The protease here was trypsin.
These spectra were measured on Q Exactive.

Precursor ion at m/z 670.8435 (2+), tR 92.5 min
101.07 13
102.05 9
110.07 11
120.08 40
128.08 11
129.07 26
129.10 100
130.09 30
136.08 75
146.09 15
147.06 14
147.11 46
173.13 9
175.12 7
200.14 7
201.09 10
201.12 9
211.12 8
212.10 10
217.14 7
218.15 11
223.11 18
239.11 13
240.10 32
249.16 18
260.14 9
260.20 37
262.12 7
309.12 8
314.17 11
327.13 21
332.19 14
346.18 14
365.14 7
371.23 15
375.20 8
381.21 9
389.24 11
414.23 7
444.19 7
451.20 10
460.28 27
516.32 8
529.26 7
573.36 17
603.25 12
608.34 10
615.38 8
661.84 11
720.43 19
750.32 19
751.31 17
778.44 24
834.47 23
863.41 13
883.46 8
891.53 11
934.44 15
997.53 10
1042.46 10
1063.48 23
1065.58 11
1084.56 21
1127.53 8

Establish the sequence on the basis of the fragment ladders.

Precursor (2+) at m/z 670.8435: neutral mass 1339.672 Da.

Stepping through the y ions from the C-terminus, beginning from water plus a proton (19.018):
y1 147.11: +128.09 = K
y2 260.20: +113.09 = L/I
y3 389.24: +129.04 = E
y4 460.28: +71.04 = A
y5 573.36: +113.08 = L/I
y6 720.43: +147.07 = F
y7 834.47: +114.04 = N
y8 997.53: +163.06 = Y
y9 1084.56: +87.03 = S
Going from the last y ion to the whole peptide (MH+): 256.12 = maybe Q + Q

That gives (256.12 Da)SYNFLAELK; these steps do not settle the rest. L stands for leucine or isoleucine, which have the same mass.

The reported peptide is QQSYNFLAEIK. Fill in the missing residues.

256.12: QQ, 256.117 by calculation
Its calculated mass is 1339.677 Da, and the precursor gives 1339.672.

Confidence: 0.99
Peak identities: 129.10 -> y1-H2O, 136.08 -> imm. Y, 147.11 -> y1, 120.08 -> imm. F, 260.20 -> y2, 240.10 -> b2-NH3, 130.09 -> y1-NH3, 460.28 -> y4, 1063.48 -> b9-H2O, 834.47 -> y7, 1084.56 -> y9, 327.13 -> b3-NH3, 750.32 -> b6-H2O, 720.43 -> y6, 573.36 -> y5, 751.31 -> b6-NH3, 371.23 -> y3-H2O, 934.44 -> b8-H2O, 332.19 -> FLA internal, 863.41 -> b7-H2O, 239.11 -> b2-H2O, 101.07 -> a1, 603.25 -> b5-H2O, 661.84 -> precursor-H2O²⁺, 389.24 -> y3, 314.17 -> LAE internal, 201.09 -> AE internal, 997.53 -> y8, 102.05 -> imm. E, 375.20 -> NFL internal, 365.14 -> SYN internal, 262.12 -> NF internal